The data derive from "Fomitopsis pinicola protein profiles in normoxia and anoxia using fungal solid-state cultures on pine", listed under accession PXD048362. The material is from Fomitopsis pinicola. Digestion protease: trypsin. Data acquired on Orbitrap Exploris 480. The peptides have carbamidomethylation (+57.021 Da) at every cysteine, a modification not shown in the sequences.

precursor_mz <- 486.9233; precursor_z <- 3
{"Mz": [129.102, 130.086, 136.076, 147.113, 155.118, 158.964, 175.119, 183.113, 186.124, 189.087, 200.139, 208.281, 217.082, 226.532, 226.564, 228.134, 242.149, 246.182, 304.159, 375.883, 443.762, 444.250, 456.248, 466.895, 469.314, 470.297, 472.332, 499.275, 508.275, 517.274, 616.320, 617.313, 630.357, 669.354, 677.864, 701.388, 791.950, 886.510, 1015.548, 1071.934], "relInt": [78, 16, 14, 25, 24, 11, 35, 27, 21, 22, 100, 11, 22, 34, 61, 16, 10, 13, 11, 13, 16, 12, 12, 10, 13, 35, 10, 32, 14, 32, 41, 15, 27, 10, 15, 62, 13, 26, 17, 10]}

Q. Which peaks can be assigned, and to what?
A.
m/z 175.119: y1
m/z 186.124: internal GK
m/z 189.087: internal SE-28
m/z 200.139: a2
m/z 217.082: internal SE
m/z 228.134: b2
m/z 304.159: y2
m/z 443.762: y8^2
m/z 456.248: internal LNVE
m/z 499.275: y9-18^2
m/z 508.275: y9^2
m/z 517.274: y4
m/z 616.320: y11^2
m/z 630.357: y5
m/z 701.388: y6
m/z 886.510: y8
m/z 1015.548: y9

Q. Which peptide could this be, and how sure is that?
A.
1. NLSEEGKALNVER (very high, 99%)